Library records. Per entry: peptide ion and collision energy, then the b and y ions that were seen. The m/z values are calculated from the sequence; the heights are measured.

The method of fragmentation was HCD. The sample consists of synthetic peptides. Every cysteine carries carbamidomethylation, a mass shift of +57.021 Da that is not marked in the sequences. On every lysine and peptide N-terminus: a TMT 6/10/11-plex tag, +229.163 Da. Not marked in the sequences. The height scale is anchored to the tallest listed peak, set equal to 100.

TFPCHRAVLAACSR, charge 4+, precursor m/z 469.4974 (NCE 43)
175.119 100 y1
211.594 2 y3 2+
262.151 31 y2
331.218 64 b1
343.515 36 b6 3+
422.182 47 y3
436.718 5 b5 2+
478.286 80 b2
493.219 50 y4
514.768 78 b6 2+
550.287 38 b7 2+
564.256 47 y5
570.806 6 y10 2+
599.821 35 b8 2+
656.363 8 b9 2+
677.340 9 y6
699.348 5 y12 2+
735.370 13 b4
872.429 5 b5

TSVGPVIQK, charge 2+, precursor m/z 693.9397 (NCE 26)
331.218 33 b1
376.276 35 y1
418.250 39 b2
435.784 5 y6 2+
504.334 40 y2
517.318 81 b3
574.340 43 b4
617.418 30 y3
770.461 26 b6
813.540 48 y5
870.561 100 y6
883.545 32 b7
969.629 22 y7
1011.604 22 b8
1056.661 42 y8

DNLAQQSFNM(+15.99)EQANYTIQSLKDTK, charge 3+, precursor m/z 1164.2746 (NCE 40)
345.197 39 b1
376.276 45 y1
459.240 72 b2
475.308 10 y4 2+
477.323 93 y2
572.324 92 b3
575.366 8 y6 2+
592.350 26 y3
639.395 5 y7 2+
643.361 100 b4
695.937 10 y8 2+
746.461 6 y9 2+
771.420 94 b5
899.478 61 b6
949.608 27 y4
986.510 42 b7
1062.692 16 y5
1133.579 24 b8
1149.724 31 y6
1247.622 38 b9
1277.783 25 y7
1390.867 19 y8
1491.915 16 y9

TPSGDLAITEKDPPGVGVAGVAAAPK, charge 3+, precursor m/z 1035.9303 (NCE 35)
331.218 37 b1
376.276 16 y1
473.328 76 y2
515.303 2 b3
544.366 16 y3
615.403 13 y4
686.440 13 y5
687.351 22 b5
710.430 14 y14 2+
785.508 3 y6
786.456 9 b11 2+
800.435 7 b6
842.530 10 y7
843.969 100 b12 2+
871.472 14 b7
892.496 4 b13 2+
913.567 11 y8
946.572 2 y16 2+
969.533 5 b15 2+
984.556 7 b8
1019.067 4 b16 2+
1047.578 4 b17 2+
1061.617 2 y18 2+
1069.657 9 y10
1097.112 3 b18 2+
1132.631 2 b19 2+
1161.141 4 b20 2+
1210.676 4 b21 2+
1214.647 5 b10
1225.747 6 y12
1246.194 2 b22 2+
1322.799 5 y13
1388.286 4 y25 2+
1419.852 41 y14
1686.931 16 b12

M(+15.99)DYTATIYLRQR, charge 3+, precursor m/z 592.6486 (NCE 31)
175.119 58 y1
303.178 17 y2
368.217 8 y5 2+
424.759 17 y6 2+
475.283 8 y7 2+
492.233 17 b2
510.801 33 y8 2+
572.363 8 y4
642.857 100 y10 2+
655.296 8 b3
700.370 42 y11 2+
735.426 25 y5
737.384 17 b10 2+
756.344 17 b4
801.413 25 b11 2+
827.381 25 b5
928.428 17 b6

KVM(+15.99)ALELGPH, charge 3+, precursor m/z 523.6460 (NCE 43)
156.077 100 y1
253.130 42 y2
294.218 15 b1 2+
310.151 26 y3
343.752 20 b2 2+
417.270 16 b3 2+
423.235 9 y4
452.788 28 b4 2+
509.330 18 b5 2+
552.278 2 y5
573.852 26 b6 2+
587.428 9 b1
630.393 2 b7 2+
658.904 2 b8 2+
1146.696 1 b6

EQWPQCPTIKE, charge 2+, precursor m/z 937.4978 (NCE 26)
359.213 21 b1
487.271 46 b2
505.318 24 y2
601.326 10 y8 2+
618.402 6 y3
673.351 93 b3
694.366 7 y9 2+
719.450 2 y4
758.395 2 y10 2+
770.403 2 b4
816.503 37 y5
863.971 57 b10 2+
898.462 12 b5
976.534 16 y6
1058.493 20 b6
1104.592 5 y7
1201.645 100 y8
1256.593 5 b8
1369.677 9 b9
1387.724 17 y9
1515.783 7 y10

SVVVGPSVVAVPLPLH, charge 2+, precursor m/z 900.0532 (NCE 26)
156.077 35 y1
269.161 2 y2
317.202 3 b1
366.214 100 y3
416.271 7 b2
479.298 3 y4
515.339 13 b3
576.350 70 y5
614.407 17 b4
671.429 7 b5
675.419 4 y6
746.456 3 y7
845.524 1 y8
855.514 1 b7
954.582 4 b8
1053.651 5 b9
1124.688 8 b10
1128.678 1 y11
1185.699 3 y12
1223.756 29 b11
1284.767 2 y13
1433.893 7 b13

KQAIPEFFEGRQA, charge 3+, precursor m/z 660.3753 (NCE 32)
218.114 2 y2
294.218 8 b1 2+
358.247 16 b2 2+
393.766 98 b3 2+
431.236 18 y4
450.308 100 b4 2+
498.834 2 b5 2+
540.759 9 y9 2+
560.279 5 y5
563.355 17 b6 2+
587.428 4 b1
636.889 12 b7 2+
707.347 7 y6
710.424 7 b8 2+
715.487 4 b2
774.945 7 b9 2+
786.524 9 b3
803.456 2 b10 2+
854.416 12 y7
899.608 11 b4
983.458 5 y8
1080.511 45 y9
1193.595 2 y10
1264.632 2 y11

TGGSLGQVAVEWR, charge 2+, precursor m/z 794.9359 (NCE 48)
175.119 100 y1
331.218 28 b1
361.198 96 y2
388.239 13 b2
445.261 26 b3
490.241 6 y3
532.293 82 b4
589.309 6 y4
645.377 44 b5
660.346 6 y5
702.398 47 b6
759.415 4 y6
830.457 62 b7
887.473 3 y7
929.525 10 b8
944.495 3 y8
1000.562 5 b9

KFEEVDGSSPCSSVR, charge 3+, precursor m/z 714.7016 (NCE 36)
175.119 31 y1
274.187 4 y2
294.218 12 b1 2+
353.171 11 y6 2+
361.219 4 y3
367.752 8 b2 2+
396.687 2 y7 2+
432.273 39 b3 2+
448.251 7 y4
496.794 81 b4 2+
546.329 21 b5 2+
587.428 4 b1
603.842 100 b6 2+
608.282 7 y5
632.353 23 b7 2+
675.869 27 b8 2+
705.335 35 y6
719.385 41 b9 2+
734.497 1 b2
767.911 1 b10 2+
792.367 15 y7
847.927 7 b11 2+
863.539 4 b3
879.399 10 y8
891.443 3 b12 2+
934.959 3 b13 2+
936.420 86 y9
984.493 14 b14 2+
1051.447 40 y10
1091.650 2 b5
1150.516 19 y11
1206.677 5 b6
1263.698 2 b7
1279.558 14 y12
1350.731 4 b8
1408.601 6 y13
1437.763 5 b9
1555.669 10 y14

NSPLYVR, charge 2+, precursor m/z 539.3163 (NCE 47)
175.119 100 y1
274.187 11 y2
344.213 40 b1
431.245 93 b2
437.251 7 y3
528.298 9 b3
550.335 3 y4
641.382 49 b4
647.388 12 y5
734.420 6 y6
804.445 8 b5